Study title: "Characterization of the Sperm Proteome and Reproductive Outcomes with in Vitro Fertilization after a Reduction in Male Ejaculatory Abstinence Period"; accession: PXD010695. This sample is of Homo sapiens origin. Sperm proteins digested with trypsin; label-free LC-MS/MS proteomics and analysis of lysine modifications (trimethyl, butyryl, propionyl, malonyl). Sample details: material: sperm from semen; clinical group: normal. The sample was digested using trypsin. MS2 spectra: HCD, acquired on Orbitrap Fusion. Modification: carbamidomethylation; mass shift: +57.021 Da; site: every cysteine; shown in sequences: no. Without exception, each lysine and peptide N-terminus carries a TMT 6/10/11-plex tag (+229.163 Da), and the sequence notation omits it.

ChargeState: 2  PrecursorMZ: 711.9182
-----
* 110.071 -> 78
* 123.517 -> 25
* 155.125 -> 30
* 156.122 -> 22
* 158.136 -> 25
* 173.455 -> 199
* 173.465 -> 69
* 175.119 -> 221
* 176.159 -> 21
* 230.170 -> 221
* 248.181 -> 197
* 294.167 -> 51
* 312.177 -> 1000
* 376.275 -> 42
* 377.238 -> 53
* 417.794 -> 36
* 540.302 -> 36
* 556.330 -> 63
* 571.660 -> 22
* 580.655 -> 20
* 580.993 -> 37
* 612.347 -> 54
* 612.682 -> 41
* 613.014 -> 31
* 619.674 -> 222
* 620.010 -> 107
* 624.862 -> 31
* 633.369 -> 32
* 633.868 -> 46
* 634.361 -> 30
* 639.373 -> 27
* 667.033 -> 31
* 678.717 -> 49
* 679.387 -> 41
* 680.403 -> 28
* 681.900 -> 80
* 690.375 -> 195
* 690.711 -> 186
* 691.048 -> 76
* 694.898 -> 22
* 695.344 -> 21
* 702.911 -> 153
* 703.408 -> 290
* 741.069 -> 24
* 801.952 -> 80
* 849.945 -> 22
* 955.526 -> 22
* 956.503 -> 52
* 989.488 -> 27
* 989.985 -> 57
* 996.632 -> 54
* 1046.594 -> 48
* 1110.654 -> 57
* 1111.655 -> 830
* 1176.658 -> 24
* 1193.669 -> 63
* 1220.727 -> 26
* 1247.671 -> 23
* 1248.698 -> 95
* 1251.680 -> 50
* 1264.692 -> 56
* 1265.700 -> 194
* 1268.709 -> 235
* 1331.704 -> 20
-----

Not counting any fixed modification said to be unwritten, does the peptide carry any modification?
Negative.

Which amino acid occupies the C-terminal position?
Arginine (R)

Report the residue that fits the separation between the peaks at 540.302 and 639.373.
Spacing 99.071 -> valine (V), residue mass 99.068.

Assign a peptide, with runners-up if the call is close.
FYVKDHR [very high, 99%]

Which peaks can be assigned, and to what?
| m/z | ion |
|---|---|
| 110.071 | immonium H |
| 175.119 | y1 |
| 230.170 | intact tag |
| 294.167 | y2-H2O |
| 312.177 | y2 |
| 377.238 | b1 |
| 540.302 | b2 |
| 556.330 | b5 2+ |
| 624.862 | b6 2+ |
| 639.373 | b3 |
| 702.911 | p-H2O 2+ |
| 703.408 | p-NH3 2+ |
| 996.632 | b4 |
| 1046.594 | y6 |
| 1111.655 | b5 |

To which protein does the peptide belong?
CDGSH iron-sulfur domain-containing protein 1 (CISD1, Q9NZ45), residues 34 to 40.

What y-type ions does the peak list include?
y1, y2 and y6.

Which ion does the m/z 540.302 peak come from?
Ion b2 is the peak at m/z 540.302: the first 2 residues (FY), charge 1+.

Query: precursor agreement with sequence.
Theory gives m/z 711.9165; the error is then +2.3 ppm.